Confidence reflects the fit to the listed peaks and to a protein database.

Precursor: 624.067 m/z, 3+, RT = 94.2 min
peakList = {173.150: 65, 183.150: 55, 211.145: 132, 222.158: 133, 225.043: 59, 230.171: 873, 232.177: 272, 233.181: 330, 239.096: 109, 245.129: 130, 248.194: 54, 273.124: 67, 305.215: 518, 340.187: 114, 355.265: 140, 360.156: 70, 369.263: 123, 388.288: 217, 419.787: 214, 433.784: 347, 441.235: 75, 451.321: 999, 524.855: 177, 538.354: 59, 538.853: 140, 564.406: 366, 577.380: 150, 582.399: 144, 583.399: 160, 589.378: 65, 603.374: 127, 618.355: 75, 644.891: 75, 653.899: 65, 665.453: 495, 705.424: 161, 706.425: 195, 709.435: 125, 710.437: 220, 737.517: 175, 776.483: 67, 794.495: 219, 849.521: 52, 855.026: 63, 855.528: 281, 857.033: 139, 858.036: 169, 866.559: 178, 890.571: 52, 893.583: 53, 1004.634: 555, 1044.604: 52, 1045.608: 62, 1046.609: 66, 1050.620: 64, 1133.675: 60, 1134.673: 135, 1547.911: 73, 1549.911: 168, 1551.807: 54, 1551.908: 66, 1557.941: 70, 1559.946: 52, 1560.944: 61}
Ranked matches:
- [TMTpro]-K[TMTpro]EPLETLK[TMTpro] | almost certain
Formula: C67[13C]21H151N13[15N]6O23; Theoretical neutral mass: 1869.1757 Da; Explained intensity: 45%; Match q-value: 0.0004; Measured neutral mass: 1869.179 Da
Peaks accounted for:
451.321  y1
564.406  y2
665.453  y3
794.495  y4
1004.634  y6
1133.675  y7
737.517  b1
369.263  b1(2+)
866.559  b2
433.784  b2(2+)
538.853  b4(2+)
603.374  b5(2+)
653.899  b6(2+)
710.437  b7(2+)
776.483  y4-H2O
644.891  b6-H2O(2+)
340.187  EPL internal
441.235  PLET internal
305.215  cleaved tag

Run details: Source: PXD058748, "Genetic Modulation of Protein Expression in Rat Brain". Species: Rattus norvegicus. Recorded for this sample: material: whole brain. The digesting enzyme was trypsin. These are HCD spectra acquired on Orbitrap Fusion.